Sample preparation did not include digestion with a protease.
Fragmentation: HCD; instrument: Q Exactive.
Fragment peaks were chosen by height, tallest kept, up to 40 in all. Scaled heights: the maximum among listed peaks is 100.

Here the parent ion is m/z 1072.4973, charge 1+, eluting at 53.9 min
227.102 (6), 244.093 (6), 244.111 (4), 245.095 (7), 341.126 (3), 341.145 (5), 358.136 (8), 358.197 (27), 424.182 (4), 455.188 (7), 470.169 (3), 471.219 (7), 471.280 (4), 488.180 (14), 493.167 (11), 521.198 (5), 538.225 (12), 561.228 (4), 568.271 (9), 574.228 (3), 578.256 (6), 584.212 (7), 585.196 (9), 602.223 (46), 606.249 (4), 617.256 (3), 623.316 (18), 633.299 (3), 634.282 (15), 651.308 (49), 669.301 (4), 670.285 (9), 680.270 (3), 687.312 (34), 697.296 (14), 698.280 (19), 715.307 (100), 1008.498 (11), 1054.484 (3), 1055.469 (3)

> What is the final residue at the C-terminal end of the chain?
Leucine or isoleucine, symbol L/I.

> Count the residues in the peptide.
9 amino acid residues.

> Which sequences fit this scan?
M[Oxidation]PNENIPEL [99%]

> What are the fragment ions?
227.10 is PE internal, 244.09 is NE internal, 245.10 is b2, 341.15 is PNE internal, 358.14 is NEN internal, 358.20 is y3, 424.18 is b4-64, 455.19 is PNEN internal, 470.17 is b4-18, 471.22 is NENI internal, 471.28 is y4, 488.18 is b4, 538.23 is b5-64, 568.27 is PNENI internal, 574.23 is a5, 584.21 is b5-18, 585.20 is b5-17, 602.22 is b5, 651.31 is b6-64, 687.31 is a6, 697.30 is b6-18, 698.28 is b6-17, 715.31 is b6, 1008.50 is prec-64, 1054.48 is prec-18, 1055.47 is prec-17

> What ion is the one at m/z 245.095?
m/z 245.095: b2, the first 2 residues (MP), charge 1+.

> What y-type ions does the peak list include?
y3 and y4.

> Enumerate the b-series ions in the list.
b2, b4, b5 and b6.

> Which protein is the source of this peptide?
Nuclear receptor-binding protein (NRBP1, Q9UHY1), residues 481 to 489.